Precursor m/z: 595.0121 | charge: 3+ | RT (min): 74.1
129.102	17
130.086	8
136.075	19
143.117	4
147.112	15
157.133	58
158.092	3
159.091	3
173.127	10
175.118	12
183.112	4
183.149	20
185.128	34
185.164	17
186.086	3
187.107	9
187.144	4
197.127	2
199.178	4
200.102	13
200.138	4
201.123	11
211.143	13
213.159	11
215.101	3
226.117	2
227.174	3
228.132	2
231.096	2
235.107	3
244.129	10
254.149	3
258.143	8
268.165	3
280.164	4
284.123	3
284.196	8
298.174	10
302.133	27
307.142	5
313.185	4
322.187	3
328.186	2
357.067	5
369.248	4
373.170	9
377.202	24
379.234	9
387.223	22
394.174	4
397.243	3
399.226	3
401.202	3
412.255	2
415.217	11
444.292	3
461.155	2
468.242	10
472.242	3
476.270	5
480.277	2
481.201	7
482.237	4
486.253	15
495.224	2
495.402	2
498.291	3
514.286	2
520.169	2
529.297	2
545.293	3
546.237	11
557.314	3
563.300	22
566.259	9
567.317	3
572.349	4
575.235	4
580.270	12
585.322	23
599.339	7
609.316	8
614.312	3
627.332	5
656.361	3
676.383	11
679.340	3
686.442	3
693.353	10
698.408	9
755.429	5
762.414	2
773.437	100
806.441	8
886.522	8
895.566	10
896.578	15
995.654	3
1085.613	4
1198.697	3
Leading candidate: AIVSDVLAQIPLSVTEK (confident)
Modifications: none
Formula: C80H139N19O26
Mass error: +0.3 ppm
Matched intensity: 69%
Protein match: Uncharacterized protein (PTTT1_LOCUS7957, A0A8J9X198)
Location: 156-172
Measured neutral mass: 1782.014 Da
Ion assignments: 129.102 is y1-H2O, 130.086 is y1-NH3, 147.112 is y1, 157.133 is a2, 173.127 is LS-CO internal, 183.112 is LS-H2O internal, 183.149 is IP-CO internal, 185.128 is b2, 185.164 is IV-CO internal, 187.107 is VS internal, 200.102 is AQ internal, 201.123 is LS internal, 211.143 is IP internal, 213.159 is IV internal, 215.101 is DV internal, 231.096 is TE internal, 258.143 is y2-H2O, 280.164 is PLS-H2O internal, 284.123 is VSD-H2O internal, 284.196 is b3, 298.174 is PLS internal, 302.133 is VSD internal, 313.185 is LAQ internal, 328.186 is DVL internal, 377.202 is y3, 387.223 is y7 2+, 397.243 is PLSV internal, 401.202 is VSDV internal, 412.255 is VLAQ internal, 415.217 is IVSD internal, 468.242 is b5-H2O, 476.270 is y4, 486.253 is b5, 498.291 is PLSVT internal, 545.293 is y5-H2O, 563.300 is y5, 567.317 is b6-H2O, 585.322 is b6, 627.332 is PLSVTE internal, 676.383 is y6, 698.408 is b7, 755.429 is y7-H2O, 773.437 is y7, 886.522 is y8, 1085.613 is y10, 1198.697 is y11

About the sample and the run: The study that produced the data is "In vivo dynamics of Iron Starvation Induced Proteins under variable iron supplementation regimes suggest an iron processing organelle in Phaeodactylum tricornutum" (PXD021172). The sample was obtained from Phaeodactylum tricornutum. Recorded for this sample: material: cells. Cleaved with trypsin. Which instrument? Q Exactive Plus.